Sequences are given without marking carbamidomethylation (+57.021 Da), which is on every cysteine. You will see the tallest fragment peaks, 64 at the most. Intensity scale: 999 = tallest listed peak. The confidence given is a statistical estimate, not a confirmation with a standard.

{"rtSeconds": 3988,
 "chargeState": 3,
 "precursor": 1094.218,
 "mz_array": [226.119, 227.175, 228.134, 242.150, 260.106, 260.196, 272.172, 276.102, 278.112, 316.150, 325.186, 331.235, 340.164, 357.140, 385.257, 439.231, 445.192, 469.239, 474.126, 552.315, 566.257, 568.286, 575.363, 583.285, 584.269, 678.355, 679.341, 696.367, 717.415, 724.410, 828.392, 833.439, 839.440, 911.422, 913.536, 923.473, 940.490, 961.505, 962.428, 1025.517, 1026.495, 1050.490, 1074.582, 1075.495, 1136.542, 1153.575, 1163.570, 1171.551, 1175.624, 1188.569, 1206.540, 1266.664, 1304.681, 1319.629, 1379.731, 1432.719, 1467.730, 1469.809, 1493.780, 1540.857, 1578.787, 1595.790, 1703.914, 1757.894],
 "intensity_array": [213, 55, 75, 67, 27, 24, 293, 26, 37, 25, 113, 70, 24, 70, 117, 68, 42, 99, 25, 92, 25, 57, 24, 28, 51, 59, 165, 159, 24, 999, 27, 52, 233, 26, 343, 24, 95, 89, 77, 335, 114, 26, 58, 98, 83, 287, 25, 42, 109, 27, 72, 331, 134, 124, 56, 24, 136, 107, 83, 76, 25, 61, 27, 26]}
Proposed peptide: GSPQVNLPFPSGDVQTYNIIQWDPNQLPR
Conf.: 99%
Molecular formula: C148H222N40O45 | Theoretical neutral mass: 3279.6313 Da | Source protein: Uncharacterized protein (MXAN_5685, Q1D0K0)
Peak labels:
724.410  y6
1025.517  y8
1266.664  y10
272.172  y2
1153.575  y9
839.440  y7
226.119  internal PQ
679.341  b7-NH3
696.367  b7
385.257  y3
325.186  internal PQV
469.239  b5
940.490  b9
552.315  internal PQVNL
1136.542  y9-NH3
1493.780  y12
228.134  internal QV
357.140  internal PSGD
439.231  internal PQVN
242.150  internal IQ
678.355  b7-H2O
568.286  y9-H2O++
1379.731  y11
227.175  internal II
584.269  internal PSGDVQ
278.112  internal YN
583.285  b6
1757.894  y14
566.257  b6-NH3
340.164  internal PNQ
923.473  b9-NH3
Looks chimeric with: SDLEM[Oxidation]QYETLQEELMALK/2 at m/z 1094.01, with y2 260.196, b3 316.150, y3 331.235, b4 445.192, y5 575.363, y7 833.439, y8 961.505, y9 1074.582, y11 1304.681, y13 1595.790

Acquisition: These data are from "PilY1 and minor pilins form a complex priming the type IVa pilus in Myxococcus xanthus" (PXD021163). The sample analysed here came from Myxococcus xanthus DK 1622. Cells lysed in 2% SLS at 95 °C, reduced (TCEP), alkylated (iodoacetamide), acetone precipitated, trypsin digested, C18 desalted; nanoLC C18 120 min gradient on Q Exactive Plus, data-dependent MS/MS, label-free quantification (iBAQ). Protein cleavage by trypsin.